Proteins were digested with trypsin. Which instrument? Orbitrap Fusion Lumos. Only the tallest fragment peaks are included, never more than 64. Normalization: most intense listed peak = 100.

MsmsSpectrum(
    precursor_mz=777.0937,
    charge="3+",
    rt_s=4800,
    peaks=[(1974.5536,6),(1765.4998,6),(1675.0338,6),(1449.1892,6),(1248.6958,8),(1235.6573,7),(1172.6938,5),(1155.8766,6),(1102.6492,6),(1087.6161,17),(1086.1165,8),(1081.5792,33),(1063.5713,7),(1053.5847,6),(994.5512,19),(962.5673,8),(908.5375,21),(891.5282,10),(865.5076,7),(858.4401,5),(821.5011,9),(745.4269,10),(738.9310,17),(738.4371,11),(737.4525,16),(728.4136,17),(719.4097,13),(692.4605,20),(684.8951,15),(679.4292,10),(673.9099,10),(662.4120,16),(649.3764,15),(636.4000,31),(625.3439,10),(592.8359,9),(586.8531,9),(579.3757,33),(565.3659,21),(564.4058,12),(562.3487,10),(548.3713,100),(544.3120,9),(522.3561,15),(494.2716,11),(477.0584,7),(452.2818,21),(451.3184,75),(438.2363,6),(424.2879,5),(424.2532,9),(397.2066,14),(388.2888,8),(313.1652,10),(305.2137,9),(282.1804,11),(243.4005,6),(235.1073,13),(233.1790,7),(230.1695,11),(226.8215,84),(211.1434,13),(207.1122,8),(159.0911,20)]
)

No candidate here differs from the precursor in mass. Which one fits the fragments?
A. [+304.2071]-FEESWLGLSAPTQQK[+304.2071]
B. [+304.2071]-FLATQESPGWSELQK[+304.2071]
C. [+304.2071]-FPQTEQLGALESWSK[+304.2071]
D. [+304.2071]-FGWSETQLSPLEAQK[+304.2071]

Choice B, [+304.2071]-FLATQESPGWSELQK[+304.2071]. Count of matched b and y ions: 4 for A, 14 for B, 3 for C and 3 for D.

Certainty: very strong, 99%
Ions assigned:
mz,ion
451.3184,y1 +K[+304.2071]
579.3757,y2 +Q
692.4605,y3 +L
821.5011,y4 +E
908.5375,y5 +S
1248.6958,y8 +PGW
452.2818,b1 +[+304.2071]-F
565.3659,b2 +L
636.4000,b3 +A
737.4525,b4 +T
865.5076,b5 +Q
994.5512,b6 +E
1081.5792,b7 +S
1235.6573,b9 +PG
562.3487,y2-NH3
1063.5713,b7-H2O
424.2879,a1
1053.5847,a7
159.0911,Imm-W
305.2137,whole tag